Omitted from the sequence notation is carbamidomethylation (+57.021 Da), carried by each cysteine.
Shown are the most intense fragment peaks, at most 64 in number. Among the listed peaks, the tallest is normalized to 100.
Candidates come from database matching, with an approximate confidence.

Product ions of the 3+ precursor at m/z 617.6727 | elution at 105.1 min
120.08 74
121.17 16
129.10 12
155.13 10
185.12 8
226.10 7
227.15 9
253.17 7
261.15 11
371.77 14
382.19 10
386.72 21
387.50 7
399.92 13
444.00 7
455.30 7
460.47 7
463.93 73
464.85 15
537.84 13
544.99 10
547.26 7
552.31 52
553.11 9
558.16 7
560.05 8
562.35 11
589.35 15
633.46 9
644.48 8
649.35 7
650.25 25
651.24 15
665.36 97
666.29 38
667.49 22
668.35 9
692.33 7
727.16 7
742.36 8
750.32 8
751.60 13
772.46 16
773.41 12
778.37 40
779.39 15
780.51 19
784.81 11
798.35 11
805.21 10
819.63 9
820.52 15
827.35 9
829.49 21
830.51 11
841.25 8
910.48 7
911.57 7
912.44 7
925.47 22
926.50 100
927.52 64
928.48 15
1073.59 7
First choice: DHEVALIFPGPQSISIK
Reliability: very strong
PTMs: none
Molecular formula: C85H135N21O25
Theoretical neutral mass: 1849.9938 Da
Precursor mass error: +1.3 ppm
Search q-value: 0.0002
From protein: tRNA-uridine aminocarboxypropyltransferase 1 (DTWD1, Q8N5C7)
Protein positions: 134-150
Measured neutral mass: 1849.996 Da
Residues whose order the peaks leave open: D1-H2, V4-A5, P11-Q12, I14-K17
Fragment matches:
120.08 74 [imm(F)]
121.17 16 [?]
129.10 12 [y1-18]
155.13 10 [?]
185.12 8 [?]
226.10 7 [?]
227.15 9 [?]
253.17 7 [b2]
261.15 11 [?]
371.77 14 [?]
382.19 10 [b3]
386.72 21 [y7(2+)]
387.50 7 [?]
399.92 13 [?]
444.00 7 [?]
455.30 7 [?]
460.47 7 [y4]
463.93 73 [y9(2+)]
464.85 15 [?]
537.84 13 [?]
544.99 10 [?]
547.26 7 [y5]
552.31 52 [b5]
553.11 9 [b5 13C]
558.16 7 [?]
560.05 8 [?]
562.35 11 [?]
589.35 15 [?]
633.46 9 [?]
644.48 8 [?]
649.35 7 [?]
650.25 25 [y12(2+)]
651.24 15 [?]
665.36 97 [b6]
666.29 38 [b6 13C]
667.49 22 [?]
668.35 9 [?]
692.33 7 [?]
727.16 7 [?]
742.36 8 [?]
750.32 8 [?]
751.60 13 [?]
772.46 16 [y7]
773.41 12 [?]
778.37 40 [b7]
779.39 15 [b7 13C]
780.51 19 [?]
784.81 11 [?]
798.35 11 [?]
805.21 10 [?]
819.63 9 [?]
820.52 15 [?]
827.35 9 [?]
829.49 21 [y8]
830.51 11 [y8 13C]
841.25 8 [?]
910.48 7 [?]
911.57 7 [?]
912.44 7 [?]
925.47 22 [b8]
926.50 100 [y9]
927.52 64 [y9 13C]
928.48 15 [?]
1073.59 7 [y10]

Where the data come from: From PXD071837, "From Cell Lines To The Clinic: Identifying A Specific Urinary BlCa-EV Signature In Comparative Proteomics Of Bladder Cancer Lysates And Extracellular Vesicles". Sample from Homo sapiens. Protein cleavage by trypsin. Peptides were fragmented with HCD and the spectra were recorded on Orbitrap Eclipse. Fragment m/z values are accurate only to about 0.5.